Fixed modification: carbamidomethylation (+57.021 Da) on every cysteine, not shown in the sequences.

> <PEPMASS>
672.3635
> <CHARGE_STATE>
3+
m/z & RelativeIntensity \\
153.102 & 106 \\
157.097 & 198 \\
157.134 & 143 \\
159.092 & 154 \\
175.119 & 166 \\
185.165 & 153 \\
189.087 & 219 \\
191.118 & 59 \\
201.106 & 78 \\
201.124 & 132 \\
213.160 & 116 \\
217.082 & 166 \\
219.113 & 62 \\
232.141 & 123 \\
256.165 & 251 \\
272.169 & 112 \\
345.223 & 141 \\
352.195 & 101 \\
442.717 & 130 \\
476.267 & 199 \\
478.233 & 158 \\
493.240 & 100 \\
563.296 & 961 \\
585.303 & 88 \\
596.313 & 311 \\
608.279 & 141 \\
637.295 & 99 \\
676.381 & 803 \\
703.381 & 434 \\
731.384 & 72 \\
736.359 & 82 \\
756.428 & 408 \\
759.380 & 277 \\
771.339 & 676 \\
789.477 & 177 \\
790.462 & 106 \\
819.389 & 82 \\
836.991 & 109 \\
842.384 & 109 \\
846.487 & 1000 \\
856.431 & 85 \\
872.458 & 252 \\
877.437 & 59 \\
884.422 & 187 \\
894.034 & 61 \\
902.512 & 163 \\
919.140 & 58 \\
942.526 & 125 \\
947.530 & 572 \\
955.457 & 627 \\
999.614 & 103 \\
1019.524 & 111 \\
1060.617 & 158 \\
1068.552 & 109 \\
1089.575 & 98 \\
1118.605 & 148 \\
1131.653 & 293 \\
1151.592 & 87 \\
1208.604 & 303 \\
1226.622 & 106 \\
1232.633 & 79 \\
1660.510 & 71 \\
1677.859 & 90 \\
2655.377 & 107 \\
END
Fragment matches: y1 at 175.119; y2 at 232.141; y3 at 345.223; y4 at 476.267; y5 at 563.296; y6 at 676.381; y7 at 789.477; y8 at 846.487; y9 at 947.530; y10 at 1060.617; y11 at 1131.653; b6 at 608.279; b7 at 771.339; b8 at 884.422; b8(2+) at 442.717; b9 at 955.457; b9(2+) at 478.233; b10 at 1068.552; b11(2+) at 585.303; b12 at 1226.622; b11-18 at 1151.592; b12-18 at 1208.604; a8 at 856.431; internal-LS at 201.124
Putative peptide: AGHDINYIALTGLLSMLGR, probability 0.99
Modifications: none
Molecular formula: C89H147N25O26S
Theoretical neutral mass: 2014.0670 Da
Explained intensity: 57%
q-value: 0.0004
Observed mass: 2014.069 Da

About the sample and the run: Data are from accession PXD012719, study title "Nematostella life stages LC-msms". The material is from Nematostella vectensis. The digestion used trypsin. The instrument used was Q Exactive. Peaks come from MaxQuant's processed lists, in which most multiply charged fragments are given as 1+.